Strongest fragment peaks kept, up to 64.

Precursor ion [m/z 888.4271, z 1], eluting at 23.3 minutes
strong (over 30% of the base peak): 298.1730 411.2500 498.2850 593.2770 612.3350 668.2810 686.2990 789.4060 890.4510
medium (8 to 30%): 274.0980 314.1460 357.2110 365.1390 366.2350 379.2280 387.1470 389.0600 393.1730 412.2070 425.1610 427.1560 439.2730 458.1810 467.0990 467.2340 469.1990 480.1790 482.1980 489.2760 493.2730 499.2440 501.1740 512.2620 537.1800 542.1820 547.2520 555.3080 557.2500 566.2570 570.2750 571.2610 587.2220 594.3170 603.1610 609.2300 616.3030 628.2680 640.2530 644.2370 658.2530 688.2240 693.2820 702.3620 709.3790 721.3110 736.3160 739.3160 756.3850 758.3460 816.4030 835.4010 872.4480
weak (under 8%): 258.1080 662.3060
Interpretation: GEAEVAAEL, 45%; or GEAEAAVIE, 30%; or GEAEAELAV, 15%; or AADEALDAL, 10%
The fragments do not clearly separate these candidates.
Measured neutral mass: 887.420 Da
Peak annotations, taking the likeliest candidate:
* 557.25 = b6
* 739.32 = b8-H2O
* 702.36 = y7
* 387.15 = b4
* 258.11 = b3

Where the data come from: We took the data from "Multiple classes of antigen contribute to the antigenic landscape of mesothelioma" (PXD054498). Derived from Homo sapiens. Recorded for this sample: material: pleural effusion cells; clinical group: epithelioid malignant pleural mesothelioma; extract: HLA class I peptides (W6/32 immunoprecipitation). Protease: none. MS/MS acquired on Bruker Daltonics timsTOF series.